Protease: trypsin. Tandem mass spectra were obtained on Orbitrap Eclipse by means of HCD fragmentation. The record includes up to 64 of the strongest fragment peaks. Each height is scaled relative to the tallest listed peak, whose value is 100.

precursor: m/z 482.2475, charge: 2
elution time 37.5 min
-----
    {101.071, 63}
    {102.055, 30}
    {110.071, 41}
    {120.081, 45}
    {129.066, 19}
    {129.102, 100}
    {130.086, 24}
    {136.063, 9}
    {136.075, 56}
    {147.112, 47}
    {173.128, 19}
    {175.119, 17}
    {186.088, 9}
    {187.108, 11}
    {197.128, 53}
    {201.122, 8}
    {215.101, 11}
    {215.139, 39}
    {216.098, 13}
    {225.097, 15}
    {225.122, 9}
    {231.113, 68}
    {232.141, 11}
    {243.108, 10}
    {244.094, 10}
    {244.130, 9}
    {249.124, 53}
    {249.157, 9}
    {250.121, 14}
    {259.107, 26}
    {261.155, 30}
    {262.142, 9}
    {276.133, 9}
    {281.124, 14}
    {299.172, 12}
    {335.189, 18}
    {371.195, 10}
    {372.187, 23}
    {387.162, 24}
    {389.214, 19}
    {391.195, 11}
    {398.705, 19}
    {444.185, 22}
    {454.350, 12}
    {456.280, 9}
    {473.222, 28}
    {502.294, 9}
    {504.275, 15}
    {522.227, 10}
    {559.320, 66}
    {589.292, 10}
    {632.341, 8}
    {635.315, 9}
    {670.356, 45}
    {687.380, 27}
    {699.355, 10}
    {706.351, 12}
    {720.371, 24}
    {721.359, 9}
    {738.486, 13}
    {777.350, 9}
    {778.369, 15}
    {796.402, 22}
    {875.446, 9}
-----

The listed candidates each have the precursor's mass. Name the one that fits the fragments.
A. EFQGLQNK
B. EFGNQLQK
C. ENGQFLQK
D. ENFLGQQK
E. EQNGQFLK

Option A, EFQGLQNK. Matching the b and y ions to the spectrum gives 6 for A, 2 for B, 2 for C, 2 for D and 1 for E.

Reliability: almost certain
Fragment assignments:
imm. Q	101.07
a1	102.06
imm. F	120.08
y1-H2O	129.10
y1-NH3	130.09
y1	147.11
y2-NH3	244.13
a2	249.12
b2-H2O	259.11
y2	261.16
int QGL	299.17
y3-NH3	372.19
b3-H2O	387.16
y3	389.21
b4-H2O	444.19
y4	502.29
y5	559.32
y6-NH3	670.36
y6	687.38